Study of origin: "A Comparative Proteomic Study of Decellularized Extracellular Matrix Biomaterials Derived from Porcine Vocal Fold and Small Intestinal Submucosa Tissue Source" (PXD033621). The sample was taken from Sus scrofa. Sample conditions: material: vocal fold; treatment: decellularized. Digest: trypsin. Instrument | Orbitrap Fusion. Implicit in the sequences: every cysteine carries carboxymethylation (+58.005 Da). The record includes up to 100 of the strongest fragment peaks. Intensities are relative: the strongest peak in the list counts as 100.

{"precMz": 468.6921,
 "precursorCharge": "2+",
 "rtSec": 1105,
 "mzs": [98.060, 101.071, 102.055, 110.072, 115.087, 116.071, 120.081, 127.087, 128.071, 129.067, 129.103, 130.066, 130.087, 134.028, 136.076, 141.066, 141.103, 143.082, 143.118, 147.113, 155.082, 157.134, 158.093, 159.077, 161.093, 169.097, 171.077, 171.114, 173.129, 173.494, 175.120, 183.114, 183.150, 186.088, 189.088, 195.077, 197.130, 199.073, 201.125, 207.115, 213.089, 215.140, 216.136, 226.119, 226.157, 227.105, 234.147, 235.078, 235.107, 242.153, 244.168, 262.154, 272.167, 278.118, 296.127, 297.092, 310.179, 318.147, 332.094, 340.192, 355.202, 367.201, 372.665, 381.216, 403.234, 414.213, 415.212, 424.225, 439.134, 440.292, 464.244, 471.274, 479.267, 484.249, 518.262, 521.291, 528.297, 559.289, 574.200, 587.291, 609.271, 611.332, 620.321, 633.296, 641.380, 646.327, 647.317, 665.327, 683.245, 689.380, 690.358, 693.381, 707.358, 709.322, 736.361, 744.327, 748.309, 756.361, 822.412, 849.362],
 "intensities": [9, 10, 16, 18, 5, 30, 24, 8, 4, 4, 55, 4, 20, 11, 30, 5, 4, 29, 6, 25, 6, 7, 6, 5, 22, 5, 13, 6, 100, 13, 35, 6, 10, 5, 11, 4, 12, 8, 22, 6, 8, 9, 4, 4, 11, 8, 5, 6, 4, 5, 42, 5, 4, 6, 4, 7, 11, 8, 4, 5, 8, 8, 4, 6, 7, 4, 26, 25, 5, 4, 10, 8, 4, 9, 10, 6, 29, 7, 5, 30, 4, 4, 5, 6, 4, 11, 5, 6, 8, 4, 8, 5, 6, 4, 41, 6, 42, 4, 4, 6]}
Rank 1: STCYGGYK
Estimated confidence: confident, 99%
Precursor mass error: +0.2 ppm; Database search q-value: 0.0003; Observed mass: 935.370 Da
Fragment matches:
129.10,y(1)-H2O
748.31,y(6)
136.08,imm Y
587.29,y(5)
147.11,y(1)
424.23,y(4)
161.09,a(2)
130.09,y(1)-NH3
171.08,b(2)-H2O
310.18,y(2)
189.09,b(2)
367.20,y(3)
849.36,y(7)
278.12,int. YGG
439.13,int. CYGG
332.09,b(3)-H2O